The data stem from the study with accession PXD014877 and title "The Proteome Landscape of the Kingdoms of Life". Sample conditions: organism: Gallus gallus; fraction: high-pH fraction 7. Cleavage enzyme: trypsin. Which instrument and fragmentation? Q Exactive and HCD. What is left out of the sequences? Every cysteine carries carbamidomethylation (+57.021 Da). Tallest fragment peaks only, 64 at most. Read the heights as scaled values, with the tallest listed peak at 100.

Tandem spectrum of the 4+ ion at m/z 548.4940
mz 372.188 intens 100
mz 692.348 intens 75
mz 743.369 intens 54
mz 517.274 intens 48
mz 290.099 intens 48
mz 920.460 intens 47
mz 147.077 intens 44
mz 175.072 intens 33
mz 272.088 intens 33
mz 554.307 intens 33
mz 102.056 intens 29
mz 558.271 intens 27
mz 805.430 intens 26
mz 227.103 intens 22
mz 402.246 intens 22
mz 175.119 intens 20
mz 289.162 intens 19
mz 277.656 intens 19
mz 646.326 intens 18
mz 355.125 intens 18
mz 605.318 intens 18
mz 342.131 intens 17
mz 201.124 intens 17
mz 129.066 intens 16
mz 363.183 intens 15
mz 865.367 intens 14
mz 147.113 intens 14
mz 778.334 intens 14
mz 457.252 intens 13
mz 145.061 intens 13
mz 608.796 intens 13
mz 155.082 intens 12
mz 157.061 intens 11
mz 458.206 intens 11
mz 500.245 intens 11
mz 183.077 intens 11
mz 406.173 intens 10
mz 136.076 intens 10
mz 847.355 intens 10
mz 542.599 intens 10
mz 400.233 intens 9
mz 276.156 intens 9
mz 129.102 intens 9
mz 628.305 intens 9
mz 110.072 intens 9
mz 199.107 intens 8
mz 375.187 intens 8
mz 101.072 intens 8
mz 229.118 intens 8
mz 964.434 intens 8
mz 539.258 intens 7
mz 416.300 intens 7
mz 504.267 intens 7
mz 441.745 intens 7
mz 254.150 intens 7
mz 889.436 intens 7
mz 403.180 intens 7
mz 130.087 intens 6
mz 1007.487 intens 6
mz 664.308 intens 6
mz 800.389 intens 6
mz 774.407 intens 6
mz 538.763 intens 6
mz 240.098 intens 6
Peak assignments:
101.07,imm Q
102.06,imm E
136.08,imm Y
175.12,y(1)+
277.66,y(5)++
400.23,y(3)+
457.25,y(4)+
500.25,b(4)+
554.31,y(5)+
778.33,b(6)+
847.36,b(7)-H2O+
865.37,b(7)+
964.43,b(8)+
Putative peptide: VREDYDSVEQDGDEPGPQR
Chance of being right: 0.90
Close rivals: -
Modifications: none; Chemical formula: C89H135N27O38; Theoretical neutral mass: 2189.9461 Da; Intensity explained: 17%; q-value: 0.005; Protein match: RNA binding motif protein 8A (RBM8A, A0A8V1ADP2); Organism: Gallus gallus; Order not shown by the fragments: V1-D4, Y5-D6, E9-E14, P17-Q18
Likely also present: SSDLSTDIEK/2 at m/z 547.76, with y(1)+ 147.11, b(2)+ 175.07, y(2)+ 276.16, b(3)+ 290.10, b(4)+ 403.18, y(4)+ 504.27, y(5)+ 605.32, y(6)+ 692.35, y(7)+ 805.43, y(8)+ 920.46, y(9)+ 1007.49